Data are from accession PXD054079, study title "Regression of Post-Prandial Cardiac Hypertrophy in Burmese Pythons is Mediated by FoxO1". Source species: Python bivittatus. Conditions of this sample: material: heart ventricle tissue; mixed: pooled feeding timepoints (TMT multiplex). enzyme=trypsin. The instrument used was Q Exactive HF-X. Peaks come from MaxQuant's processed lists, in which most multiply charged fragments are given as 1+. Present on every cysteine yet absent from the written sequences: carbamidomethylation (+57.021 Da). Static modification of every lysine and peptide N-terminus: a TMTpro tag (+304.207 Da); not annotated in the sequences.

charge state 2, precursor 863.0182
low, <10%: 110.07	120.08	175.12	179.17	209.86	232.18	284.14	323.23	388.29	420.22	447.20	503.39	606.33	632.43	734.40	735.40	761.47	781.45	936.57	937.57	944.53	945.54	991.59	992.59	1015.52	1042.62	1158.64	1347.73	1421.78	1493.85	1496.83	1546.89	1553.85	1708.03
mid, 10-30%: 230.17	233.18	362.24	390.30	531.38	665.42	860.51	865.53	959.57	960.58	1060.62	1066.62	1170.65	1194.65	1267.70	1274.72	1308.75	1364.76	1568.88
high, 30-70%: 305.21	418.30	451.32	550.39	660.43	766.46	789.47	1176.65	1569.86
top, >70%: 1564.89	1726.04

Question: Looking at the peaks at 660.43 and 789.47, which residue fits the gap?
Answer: Between the peaks lies a gap of 129.04, matching glutamate (E), for which the residue mass is 129.04.

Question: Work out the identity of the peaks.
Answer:
m/z 451.32: y1 +K
m/z 550.39: y2 +V
m/z 665.42: y3 +D
m/z 766.46: y4 +T
m/z 865.53: y5 +V
m/z 936.57: y6 +A
m/z 1194.65: y8 +EE
m/z 418.30: b1 +L
m/z 531.38: b2 +L
m/z 660.43: b3 +E
m/z 789.47: b4 +E
m/z 860.51: b5 +A
m/z 959.57: b6 +V
m/z 1060.62: b7 +T
m/z 1274.72: b9 +DV
m/z 1176.65: y8-H2O
m/z 1042.62: b7-H2O
m/z 390.30: a1
m/z 503.39: a2
m/z 632.43: a3
m/z 761.47: a4
m/z 305.21: intact tag

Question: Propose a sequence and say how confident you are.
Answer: LLEEAVTDVK (firm)

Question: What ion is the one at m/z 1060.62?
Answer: Ion: b7. m/z: 1060.62. Corresponds to the first 7 residues (LLEEAVT), charge 1+.

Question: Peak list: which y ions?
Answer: y1, y2, y3, y4, y5, y6 and y8.

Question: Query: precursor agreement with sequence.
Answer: theoretical_mz=863.0181; error=+0.1 ppm.

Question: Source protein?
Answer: Transferrin receptor protein 1 (TFRC, A0A9F2WJE5), residues 511 to 520.